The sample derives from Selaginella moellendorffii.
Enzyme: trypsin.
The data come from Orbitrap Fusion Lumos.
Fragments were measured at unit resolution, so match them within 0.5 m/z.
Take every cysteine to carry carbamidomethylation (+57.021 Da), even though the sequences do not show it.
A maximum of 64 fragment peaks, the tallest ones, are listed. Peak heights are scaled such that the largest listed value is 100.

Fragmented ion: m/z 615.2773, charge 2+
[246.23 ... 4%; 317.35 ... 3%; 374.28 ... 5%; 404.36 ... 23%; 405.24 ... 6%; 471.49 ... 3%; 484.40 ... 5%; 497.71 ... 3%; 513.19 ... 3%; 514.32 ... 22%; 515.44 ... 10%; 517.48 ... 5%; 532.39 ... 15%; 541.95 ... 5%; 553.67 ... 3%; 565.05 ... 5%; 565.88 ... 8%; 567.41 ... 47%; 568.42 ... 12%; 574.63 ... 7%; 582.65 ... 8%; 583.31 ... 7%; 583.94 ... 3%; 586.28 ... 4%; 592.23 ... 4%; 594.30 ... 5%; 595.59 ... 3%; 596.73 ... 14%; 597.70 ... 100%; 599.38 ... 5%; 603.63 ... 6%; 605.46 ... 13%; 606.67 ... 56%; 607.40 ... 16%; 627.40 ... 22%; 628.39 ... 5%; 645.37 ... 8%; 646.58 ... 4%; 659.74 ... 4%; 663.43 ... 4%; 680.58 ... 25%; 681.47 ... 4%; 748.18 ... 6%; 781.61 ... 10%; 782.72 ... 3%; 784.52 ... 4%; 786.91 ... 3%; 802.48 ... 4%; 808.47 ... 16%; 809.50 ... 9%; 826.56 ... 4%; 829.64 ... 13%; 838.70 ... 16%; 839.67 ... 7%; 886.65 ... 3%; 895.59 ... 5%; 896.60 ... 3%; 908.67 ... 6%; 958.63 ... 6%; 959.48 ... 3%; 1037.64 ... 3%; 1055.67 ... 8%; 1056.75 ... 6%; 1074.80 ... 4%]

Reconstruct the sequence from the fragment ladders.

Precursor m/z 615.2773, charge 2+, neutral mass 1228.540 Da.

y series, C-terminal residue first, counted from water plus a proton (19.018):
y2 246.23: +227.21 = maybe A + R, or K/Q + V, or L/I + N; order not shown
y3 317.35: +71.12 = A
y4 404.36: +87.01 = S
y5 567.41: +163.05 = Y
y6 680.58: +113.17 = L/I
y7 781.61: +101.03 = T
y8 838.70: +57.09 = G
Delta mass, final y ion to intact peptide (MH+): 390.85 = a stretch that the mass alone does not identify

From a start of one proton (1.007), the b ions read from the N-terminal end:
b? 663.43: +662.42 = a stretch that the mass alone does not identify
b? 826.56: +163.13 = Y
b? 1055.67: +229.11 = maybe D + N, or K/Q + T; order not shown
The last b ion falls 155.87 short of MH+ minus water, which corresponds to R

Between the cleavages of b 1055.67 and y 246.23, by the precursor mass: 71.35 = A

That gives [gap 390.85]GTLYSAAR; these steps do not settle the rest. Any L could be I.

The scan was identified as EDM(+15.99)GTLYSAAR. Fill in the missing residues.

The gap of 390.85 is EDM(+15.99), calculated 391.105.
The peptide's calculated mass is 1228.539 Da.

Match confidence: 0.99
Ions assigned: 246.23 [y2]; 317.35 [y3]; 374.28 [b3-H2O]; 404.36 [y4]; 405.24 [y4 iso1]; 532.39 [b5-H2O]; 567.41 [y5]; 568.42 [y5 iso1]; 606.67 [p-H2O++]; 645.37 [b6-H2O]; 663.43 [b6]; 680.58 [y6]; 681.47 [y6 iso1]; 781.61 [y7]; 782.72 [y7 iso1]; 808.47 [b7-H2O]; 809.50 [b7-H2O iso1]; 826.56 [b7]; 838.70 [y8]; 839.67 [y8 iso1]; 895.59 [b8-H2O]; 896.60 [b8-H2O iso1]; 1037.64 [b10-H2O]; 1055.67 [b10]; 1056.75 [b10 iso1]